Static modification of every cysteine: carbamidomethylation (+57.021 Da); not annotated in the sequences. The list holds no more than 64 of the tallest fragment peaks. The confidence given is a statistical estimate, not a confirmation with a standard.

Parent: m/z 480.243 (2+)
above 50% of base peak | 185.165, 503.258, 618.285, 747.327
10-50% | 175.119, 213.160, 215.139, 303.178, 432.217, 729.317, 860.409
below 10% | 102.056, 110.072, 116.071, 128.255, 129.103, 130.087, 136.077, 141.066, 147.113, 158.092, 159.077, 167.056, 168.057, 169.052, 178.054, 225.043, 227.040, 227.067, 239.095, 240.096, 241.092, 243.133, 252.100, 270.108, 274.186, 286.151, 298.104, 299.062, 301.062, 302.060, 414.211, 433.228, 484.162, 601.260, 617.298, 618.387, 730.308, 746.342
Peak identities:
E immonium	102.06
y1-17	158.09
y1	175.12
a2	185.17
b2	213.16
internal LE-28	215.14
internal LE	243.13
y3-17	286.15
y3	303.18
y4-18	414.21
y4	432.22
y5	503.26
y6-17	601.26
y6	618.29
y7-18	729.32
y7-17	730.31
y7	747.33
y8	860.41
Peptide: VLEN(+0.98)AEGAR [high, 99%]
PTMs: deamidation on N4
Molecular formula: C39H66N12O16
Matched intensity: 81%
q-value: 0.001
Neutral mass: 958.471 Da

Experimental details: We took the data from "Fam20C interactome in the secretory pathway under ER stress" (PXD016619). The sample was prepared from Homo sapiens. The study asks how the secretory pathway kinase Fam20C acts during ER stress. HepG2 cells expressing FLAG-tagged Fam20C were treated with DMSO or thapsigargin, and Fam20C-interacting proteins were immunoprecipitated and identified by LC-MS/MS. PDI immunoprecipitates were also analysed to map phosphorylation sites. Conditions of this sample: strain: HepG2; material: cells; genotype: FLAG-tagged Fam20C overexpression; extract: anti-FLAG immunoprecipitation, in-gel digest. Digestion of the proteins employed trypsin. Fragmentation by HCD; spectra measured on Q Exactive.